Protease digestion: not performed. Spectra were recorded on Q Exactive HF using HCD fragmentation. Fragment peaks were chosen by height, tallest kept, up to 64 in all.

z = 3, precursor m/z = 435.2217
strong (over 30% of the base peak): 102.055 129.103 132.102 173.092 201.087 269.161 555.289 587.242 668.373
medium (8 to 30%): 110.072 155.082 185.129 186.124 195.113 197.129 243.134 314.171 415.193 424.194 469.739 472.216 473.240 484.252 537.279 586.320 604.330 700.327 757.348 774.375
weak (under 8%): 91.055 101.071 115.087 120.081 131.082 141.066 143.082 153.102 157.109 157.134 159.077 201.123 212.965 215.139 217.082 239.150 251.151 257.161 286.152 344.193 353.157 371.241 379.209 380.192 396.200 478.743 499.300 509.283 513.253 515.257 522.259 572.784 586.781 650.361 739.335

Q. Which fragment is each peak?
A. 132.102 y1, 604.330 y6, 286.152 b2, 415.193 b3, 472.216 b4, 587.242 b5, 700.327 b6, 757.348 b7, 478.743 b9^2, 522.259 b10^2, 586.781 b11^2, 243.134 y2-18, 586.320 y6-18, 739.335 b7-18, 469.739 b9-18^2, 513.253 b10-18^2, 257.161 internal GKA, 344.193 internal GKAS, 102.055 imm E

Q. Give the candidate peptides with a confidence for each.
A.
* REEGDLGKASEL (firm)